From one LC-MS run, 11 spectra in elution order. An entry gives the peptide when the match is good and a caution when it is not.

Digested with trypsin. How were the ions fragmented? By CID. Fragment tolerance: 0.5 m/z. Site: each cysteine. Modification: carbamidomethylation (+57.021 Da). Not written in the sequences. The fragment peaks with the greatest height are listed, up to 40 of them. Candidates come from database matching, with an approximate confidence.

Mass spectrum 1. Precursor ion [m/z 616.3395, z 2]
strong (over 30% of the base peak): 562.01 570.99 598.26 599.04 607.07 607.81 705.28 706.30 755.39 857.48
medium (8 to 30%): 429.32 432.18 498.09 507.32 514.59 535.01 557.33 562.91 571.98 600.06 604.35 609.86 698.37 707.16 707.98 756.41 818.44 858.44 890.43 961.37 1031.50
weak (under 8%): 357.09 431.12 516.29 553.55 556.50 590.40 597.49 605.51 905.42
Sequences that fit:
  LSSSPCVLVAAK (prob. 90%)
Matched intensity: 23%
Bonds covered: 2 of 11
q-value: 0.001
Residues whose order the peaks leave open: L1-S2, P5-K12
Peak assignments:
- 857.48: y8
- 429.32: y8++
- 1031.50: y10 +SS
- 516.29: y10++
- 357.09: b4-H2O
- 607.07: prec-H2O++
- 858.44: y8 13C

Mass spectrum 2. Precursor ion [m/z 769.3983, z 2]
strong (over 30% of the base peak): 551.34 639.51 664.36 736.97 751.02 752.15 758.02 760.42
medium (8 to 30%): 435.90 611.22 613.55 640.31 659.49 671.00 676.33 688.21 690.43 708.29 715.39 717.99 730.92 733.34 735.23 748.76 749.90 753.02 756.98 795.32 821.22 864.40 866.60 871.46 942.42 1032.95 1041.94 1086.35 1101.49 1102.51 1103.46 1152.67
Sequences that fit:
  THTLTYYPTEALK (prob. 55%)
  GEARTRLGSASEFR at M+1 (prob. 20%)
Peak assignments (top candidate):
- 821.22: y7
- 760.42: prec-H2O++

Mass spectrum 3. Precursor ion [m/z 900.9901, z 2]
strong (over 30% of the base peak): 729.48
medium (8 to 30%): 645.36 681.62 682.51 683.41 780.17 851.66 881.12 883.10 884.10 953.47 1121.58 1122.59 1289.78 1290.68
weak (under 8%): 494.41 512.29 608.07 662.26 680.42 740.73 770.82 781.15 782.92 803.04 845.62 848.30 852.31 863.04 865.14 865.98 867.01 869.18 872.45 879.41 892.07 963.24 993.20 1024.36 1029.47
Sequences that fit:
  EITPAPAPAPAPEVVDVK (prob. 90%)
Matched intensity: 56%
Bonds covered: 5 of 17
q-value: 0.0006
Residues whose order the peaks leave open: E1-I2, P4-A5, P6-A7, P8-A9, P10-K18
Peak assignments:
- 953.47: y9
- 1121.58: y11 +PA
- 1289.78: y13 +PA
- 645.36: y13++
- 729.48: y15++ +PA
- 780.17: y16++ +T
- 512.29: b5
- 680.42: b7 +PA
- 848.30: b9 +PA
- 494.41: b5-H2O
- 662.26: b7-H2O
- 892.07: prec-H2O++
- 1122.59: y11 13C
- 1290.68: y13 13C

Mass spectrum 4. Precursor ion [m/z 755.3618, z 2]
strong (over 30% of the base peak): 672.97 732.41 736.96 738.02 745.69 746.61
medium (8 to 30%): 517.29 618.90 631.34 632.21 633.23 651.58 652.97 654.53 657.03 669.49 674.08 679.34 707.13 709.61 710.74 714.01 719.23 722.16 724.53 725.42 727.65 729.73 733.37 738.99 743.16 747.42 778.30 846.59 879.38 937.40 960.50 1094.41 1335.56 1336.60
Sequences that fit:
  GDTFEDITNTQIR (prob. 99%)
Matched intensity: 41%
Bonds covered: 8 of 12
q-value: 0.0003
Residues whose order the peaks leave open: G1-D2, F4-E5, D6-I7, Q11-I12
Peak assignments:
- 517.29: y4
- 631.34: y5 +N
- 732.41: y6 +T
- 960.50: y8 +DI
- 618.90: y10++ +FE
- 669.49: y11++ +T
- 778.30: b7
- 879.38: b8 +T
- 1094.41: b10 +NT
- 1335.56: b12 +QI
- 746.61: prec-H2O++
- 632.21: y5 13C
- 733.37: y6 13C
- 1336.60: b12 13C

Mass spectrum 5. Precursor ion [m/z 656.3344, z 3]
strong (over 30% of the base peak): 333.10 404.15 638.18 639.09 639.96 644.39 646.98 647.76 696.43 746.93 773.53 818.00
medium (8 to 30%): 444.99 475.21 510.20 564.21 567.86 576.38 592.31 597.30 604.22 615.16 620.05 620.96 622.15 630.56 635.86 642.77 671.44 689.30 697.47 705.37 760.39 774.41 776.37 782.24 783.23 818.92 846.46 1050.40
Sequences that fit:
  FTLTTCTPEGVAITAAGTR (prob. 90%)
Matched intensity: 42%
Bonds covered: 8 of 18
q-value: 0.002
Residues whose order the peaks leave open: F1-T5, C6-V11, T18-R19
Peak assignments:
- 333.10: y3 +GTR
- 404.15: y4 +A
- 475.21: y5 +A
- 576.38: y6 +T
- 689.30: y7 +I
- 760.39: y8 +A
- 564.21: b5
- 604.22: b11++
- 696.43: b13++ +AI
- 746.93: b14++ +T
- 782.24: b15++ +A
- 818.00: b16++ +A
- 846.46: b17++ +G
- 773.53: b15-H2O++

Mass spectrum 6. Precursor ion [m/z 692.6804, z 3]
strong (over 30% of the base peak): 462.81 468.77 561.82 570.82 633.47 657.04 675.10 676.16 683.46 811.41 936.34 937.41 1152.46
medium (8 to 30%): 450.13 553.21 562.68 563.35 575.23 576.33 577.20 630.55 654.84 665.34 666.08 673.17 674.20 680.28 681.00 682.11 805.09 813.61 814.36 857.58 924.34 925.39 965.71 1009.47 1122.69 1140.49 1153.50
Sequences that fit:
  AHLFDNILSEPEFLSDTK (prob. 99%)
Matched intensity: 52%
Bonds covered: 6 of 17
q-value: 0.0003
Residues whose order the peaks leave open: A1-I7, S9-E10, P11-L14, D16-T17
Peak assignments:
- 450.13: y4
- 936.34: y8
- 468.77: y8++
- 1152.46: y10 +SE
- 633.47: y11++ +L
- 811.41: b7
- 924.34: b8 +L
- 462.81: b8++
- 1140.49: b10 +SE
- 570.82: b10++
- 814.36: b14++
- 857.58: b15++ +S
- 965.71: b17++ +DT
- 680.28: b6-H2O
- 561.82: b10-H2O++
- 925.39: b8 13C
- 937.41: y8 13C
- 1153.50: y10 13C

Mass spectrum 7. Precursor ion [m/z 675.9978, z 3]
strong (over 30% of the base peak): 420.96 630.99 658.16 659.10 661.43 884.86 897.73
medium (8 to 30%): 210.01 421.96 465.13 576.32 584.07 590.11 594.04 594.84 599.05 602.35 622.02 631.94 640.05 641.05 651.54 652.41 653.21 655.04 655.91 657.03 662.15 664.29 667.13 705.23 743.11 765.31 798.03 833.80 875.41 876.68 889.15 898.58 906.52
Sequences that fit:
  EEPWYGIEQEYTLLQK (prob. 90%)
Matched intensity: 26%
Bonds covered: 7 of 15
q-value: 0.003
Residues whose order the peaks leave open: P3-W4, G6-I7, E8-E10, T12-L14, Q15-K16
Peak assignments:
- 602.35: y5
- 765.31: y6 +Y
- 576.32: y9++ +EQE
- 661.43: y11++ +GI
- 743.11: y12++ +Y
- 884.86: y14++ +PW
- 705.23: b5
- 875.41: b7 +GI
- 630.99: b10++ +EQE
- 876.68: b14++

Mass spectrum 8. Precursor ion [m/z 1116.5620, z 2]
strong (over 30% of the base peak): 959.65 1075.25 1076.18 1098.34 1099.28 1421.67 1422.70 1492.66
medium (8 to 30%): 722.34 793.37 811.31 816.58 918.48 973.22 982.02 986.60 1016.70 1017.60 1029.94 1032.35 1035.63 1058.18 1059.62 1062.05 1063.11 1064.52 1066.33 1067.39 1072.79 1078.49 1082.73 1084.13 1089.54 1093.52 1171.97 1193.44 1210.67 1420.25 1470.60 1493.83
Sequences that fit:
  EGQPSQLAPVDFFVSTVDPAK (prob. 60%)
Peak assignments:
- 816.58: y8
- 1421.67: y13
- 1492.66: y14 +A
- 959.65: y18++
- 811.31: b8
- 1093.52: y10-NH3
- 722.34: b7-H2O
- 793.37: b8-H2O
- 1422.70: y13 13C
- 1493.83: y14 13C

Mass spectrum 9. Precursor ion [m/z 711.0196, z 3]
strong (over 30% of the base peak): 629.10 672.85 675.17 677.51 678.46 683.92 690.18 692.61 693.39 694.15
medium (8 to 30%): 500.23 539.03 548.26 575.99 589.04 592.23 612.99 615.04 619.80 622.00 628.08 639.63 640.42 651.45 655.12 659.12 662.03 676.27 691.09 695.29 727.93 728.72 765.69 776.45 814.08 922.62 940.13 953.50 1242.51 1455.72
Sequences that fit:
  VDAVEDEELLELVEMELR (prob. 90%)
Matched intensity: 25%
Bonds covered: 6 of 17
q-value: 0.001
Residues whose order the peaks leave open: V1-D6, E7-E11, M15-E16, L17-R18
Peak assignments:
- 548.26: y4
- 677.51: y5 +E
- 776.45: y6 +V
- 629.10: b6
- 1242.51: b11
- 622.00: b11++
- 727.93: b13++ +LV
- 922.62: b16++ +EME
- 612.99: b11-H2O++

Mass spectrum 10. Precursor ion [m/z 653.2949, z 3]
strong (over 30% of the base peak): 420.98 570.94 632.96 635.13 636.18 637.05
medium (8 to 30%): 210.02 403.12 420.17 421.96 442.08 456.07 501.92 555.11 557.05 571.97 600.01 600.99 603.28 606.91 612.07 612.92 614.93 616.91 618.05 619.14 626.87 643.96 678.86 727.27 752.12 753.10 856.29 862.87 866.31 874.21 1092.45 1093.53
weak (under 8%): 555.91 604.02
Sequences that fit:
  ADCLDDLAFAIMQEMSK (prob. 90%)
Matched intensity: 24%
Bonds covered: 5 of 16
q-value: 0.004
Residues whose order the peaks leave open: A1-D6, L7-A8, F9-A10, M12-M15, S16-K17
Peak assignments:
- 753.10: y6
- 866.31: y7 +I
- 635.13: y11++
- 874.21: b8
- 1092.45: b10 +FA
- 603.28: b11++ +I
- 862.87: b15++
- 604.02: y5-H2O
- 442.08: b4-H2O
- 557.05: b5-H2O
- 856.29: b8-H2O
- 1093.53: b10 13C

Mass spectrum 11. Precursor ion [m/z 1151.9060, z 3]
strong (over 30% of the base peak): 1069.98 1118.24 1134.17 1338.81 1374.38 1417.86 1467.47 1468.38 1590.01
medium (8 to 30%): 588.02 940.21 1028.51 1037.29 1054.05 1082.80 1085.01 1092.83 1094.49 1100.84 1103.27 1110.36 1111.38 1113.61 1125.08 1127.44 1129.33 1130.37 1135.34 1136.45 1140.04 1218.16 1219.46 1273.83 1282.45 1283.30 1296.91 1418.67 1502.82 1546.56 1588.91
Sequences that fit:
  FQSSAVSALQEAAEAYLVGLFEDTNLCAIHAK (prob. 90%)
Matched intensity: 50%
Bonds covered: 13 of 31
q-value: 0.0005
Residues whose order the peaks leave open: E11-A12, E14-V18, G19-K32
Peak assignments:
- 1588.91: y14
- 1082.80: y19++
- 1118.24: y20++ +A
- 1218.16: y22++ +EA
- 1282.45: y23++ +Q
- 1338.81: y24++ +L
- 1374.38: y25++ +A
- 1417.86: y26++ +S
- 1467.47: y27++ +V
- 1502.82: y28++ +A
- 1546.56: y29++ +S
- 1590.01: y30++ +S
- 1103.27: y31+++ +Q
- 1219.46: b12